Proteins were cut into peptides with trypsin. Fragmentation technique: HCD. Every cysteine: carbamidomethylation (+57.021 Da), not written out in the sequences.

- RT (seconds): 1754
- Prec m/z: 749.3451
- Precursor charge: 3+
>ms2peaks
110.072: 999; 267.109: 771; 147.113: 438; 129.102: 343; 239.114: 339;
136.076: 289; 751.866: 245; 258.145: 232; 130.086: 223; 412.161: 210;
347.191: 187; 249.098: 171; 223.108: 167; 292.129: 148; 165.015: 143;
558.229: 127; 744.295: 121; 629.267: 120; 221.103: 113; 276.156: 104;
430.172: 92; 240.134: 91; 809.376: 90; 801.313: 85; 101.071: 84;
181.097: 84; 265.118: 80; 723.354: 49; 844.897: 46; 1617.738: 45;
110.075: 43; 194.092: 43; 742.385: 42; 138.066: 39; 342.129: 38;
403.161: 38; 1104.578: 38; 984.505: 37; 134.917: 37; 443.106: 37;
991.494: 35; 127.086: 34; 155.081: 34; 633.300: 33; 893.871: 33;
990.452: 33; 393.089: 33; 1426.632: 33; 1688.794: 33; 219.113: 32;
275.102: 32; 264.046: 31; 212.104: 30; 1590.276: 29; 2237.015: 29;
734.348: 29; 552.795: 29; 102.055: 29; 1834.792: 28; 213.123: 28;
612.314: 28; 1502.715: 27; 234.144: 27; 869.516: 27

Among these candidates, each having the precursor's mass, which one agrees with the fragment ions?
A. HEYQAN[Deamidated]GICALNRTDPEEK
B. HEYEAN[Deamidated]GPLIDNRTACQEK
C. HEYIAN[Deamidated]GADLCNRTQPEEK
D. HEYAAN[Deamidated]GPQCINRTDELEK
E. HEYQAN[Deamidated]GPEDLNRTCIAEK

E
Match counts for b and y ions: 16 for A, 5 for B, 5 for C, 10 for D and 21 for E.

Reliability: 99%
Identified fragments: 147.113 -> y1; 276.156 -> y2; 347.191 -> y3; 991.494 -> y8; 1104.578 -> y9; 552.795 -> y9 2+; 723.354 -> y12 2+; 1502.715 -> y13; 751.866 -> y13 2+; 1617.738 -> y14; 809.376 -> y14 2+; 1688.794 -> y15; 844.897 -> y15 2+; 990.452 -> y17 2+; 267.109 -> b2; 430.172 -> b3; 558.229 -> b4; 629.267 -> b5; 744.295 -> b6; 801.313 -> b7; 893.871 -> b15 2+; 129.102 -> y1-H2O; 130.086 -> y1-NH3; 258.145 -> y2-H2O; 249.098 -> b2-H2O; 412.161 -> b3-H2O; 239.114 -> a2; 127.086 -> internal GP-CO; 155.081 -> internal GP; 292.129 -> internal YQ; 342.129 -> internal PED; 101.071 -> imm Q; 102.055 -> imm E; 110.072 -> imm H; 136.076 -> imm Y